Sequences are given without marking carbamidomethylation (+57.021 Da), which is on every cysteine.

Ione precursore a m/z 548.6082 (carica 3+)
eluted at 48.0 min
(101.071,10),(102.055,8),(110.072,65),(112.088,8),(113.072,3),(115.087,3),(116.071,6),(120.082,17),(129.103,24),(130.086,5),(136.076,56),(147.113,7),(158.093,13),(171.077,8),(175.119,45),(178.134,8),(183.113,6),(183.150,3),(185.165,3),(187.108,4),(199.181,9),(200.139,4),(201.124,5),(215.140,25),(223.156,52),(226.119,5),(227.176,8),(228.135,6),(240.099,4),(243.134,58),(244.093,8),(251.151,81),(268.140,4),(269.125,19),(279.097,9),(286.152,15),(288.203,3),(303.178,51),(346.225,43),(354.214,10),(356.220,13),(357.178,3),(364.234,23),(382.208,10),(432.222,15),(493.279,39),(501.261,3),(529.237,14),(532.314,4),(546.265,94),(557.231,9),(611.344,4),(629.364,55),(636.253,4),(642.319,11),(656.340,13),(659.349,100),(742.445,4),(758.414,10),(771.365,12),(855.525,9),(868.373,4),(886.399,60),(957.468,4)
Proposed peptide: HLLEYDDVLNEQR - 99%
Modified residues: none
Molecular formula: C71H110N20O25
Precursor error: +4.7 ppm
Cleavages seen: 11 of 12
Neutral mass: 1642.803 Da
Order not fixed by the main ion series: H1-L2
Matched peaks:
(101.071,10) immonium Q,(102.055,8) immonium E,(110.072,65) immonium H,(112.088,8) immonium R-NH3,(113.072,3) ?,(115.087,3) ?,(116.071,6) ?,(120.082,17) ?,(129.103,24) ?,(130.086,5) ?,(136.076,56) immonium Y,(147.113,7) ?,(158.093,13) y1-NH3,(171.077,8) ?,(175.119,45) y1,(178.134,8) ?,(183.113,6) ?,(183.150,3) ?,(185.165,3) ?,(187.108,4) ?,(199.181,9) internal-LL-CO,(200.139,4) internal-LN-CO,(201.124,5) ?,(215.140,25) ?,(223.156,52) a2,(226.119,5) ?,(227.176,8) internal-LL,(228.135,6) internal-LN,(240.099,4) ?,(243.134,58) ?,(244.093,8) internal-NE,(251.151,81) b2,(268.140,4) ?,(269.125,19) ?,(279.097,9) internal-YD,(286.152,15) y2-NH3,(288.203,3) ?,(303.178,51) y2,(346.225,43) b3-H2O,(354.214,10) ?,(356.220,13) ?,(357.178,3) internal-LNE,(364.234,23) b3,(382.208,10) ?,(432.222,15) y3,(493.279,39) b4,(501.261,3) ?,(529.237,14) y4-NH3,(532.314,4) ?,(546.265,94) y4,(557.231,9) ?,(611.344,4) ?,(629.364,55) ?,(636.253,4) ?,(642.319,11) y5-NH3,(656.340,13) b5,(659.349,100) y5,(742.445,4) ?,(758.414,10) y6,(771.365,12) b6,(855.525,9) ?,(868.373,4) ?,(886.399,60) b7,(957.468,4) ?
Another precursor seems to contribute: IEILPGGGITK (2+), giving y1 147.113, b2 243.134, b3 356.220, y6 532.314, y7 629.364, y8 742.445

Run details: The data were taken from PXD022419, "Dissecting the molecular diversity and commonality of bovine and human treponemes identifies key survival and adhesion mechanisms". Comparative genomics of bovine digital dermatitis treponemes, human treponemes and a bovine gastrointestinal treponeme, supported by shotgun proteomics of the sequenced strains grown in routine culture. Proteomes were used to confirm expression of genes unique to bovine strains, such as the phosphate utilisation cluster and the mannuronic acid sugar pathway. Sample conditions: material: cell pellet. For digestion, trypsin was used. Instrument: Q Exactive.